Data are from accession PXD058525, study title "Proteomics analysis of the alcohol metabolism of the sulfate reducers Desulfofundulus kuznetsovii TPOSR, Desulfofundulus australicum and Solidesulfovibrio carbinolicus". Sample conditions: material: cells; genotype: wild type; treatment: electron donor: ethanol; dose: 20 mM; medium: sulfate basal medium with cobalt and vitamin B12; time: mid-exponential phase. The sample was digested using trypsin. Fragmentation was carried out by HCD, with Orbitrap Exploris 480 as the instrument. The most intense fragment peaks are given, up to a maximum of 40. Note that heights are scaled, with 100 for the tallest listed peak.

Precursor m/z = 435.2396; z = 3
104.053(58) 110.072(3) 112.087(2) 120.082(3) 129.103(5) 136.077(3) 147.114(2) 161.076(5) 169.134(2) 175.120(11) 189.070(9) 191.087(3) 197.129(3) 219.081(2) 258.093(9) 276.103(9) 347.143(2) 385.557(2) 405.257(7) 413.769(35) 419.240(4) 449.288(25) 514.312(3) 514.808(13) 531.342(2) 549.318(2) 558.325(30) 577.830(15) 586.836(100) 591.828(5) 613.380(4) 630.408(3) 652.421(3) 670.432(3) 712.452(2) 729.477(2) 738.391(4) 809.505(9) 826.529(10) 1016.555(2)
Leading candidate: MGSMAPVVSLRR
Est. probability: 0.99
Other contenders: none
Theoretical neutral mass: 1302.6900 Da | Cleavages seen: 9 of 11 | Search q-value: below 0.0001 | Protein match: Chemotaxis protein CheA (C3Y92_08815, A0A4P6HMV1) | Position in protein: 612-623 | Stretches of unproven order: S9-R11
Peak identities:
ion	m/z
y11^2	586.836
imm. M	104.053
y7^2	413.769
y10^2	558.325
y8^2	449.288
y11-H2O^2	577.830
y9^2	514.808
y1	175.120
y7	826.529
b3-H2O	258.093
y7-NH3	809.505
b3	276.103
b2	189.070
y7-NH3^2	405.257
a2	161.076
y5-NH3	613.380
internal SM-CO	191.087
y5	630.408
internal PVVSLR	652.421
y4-NH3	514.312
internal PV	197.129
internal SM	219.081
y4	531.342
internal GSMA	347.143
y6	729.477
y6-NH3	712.452
internal PV-CO	169.134
imm. R-NH3	112.087
y10-H2O^2	549.318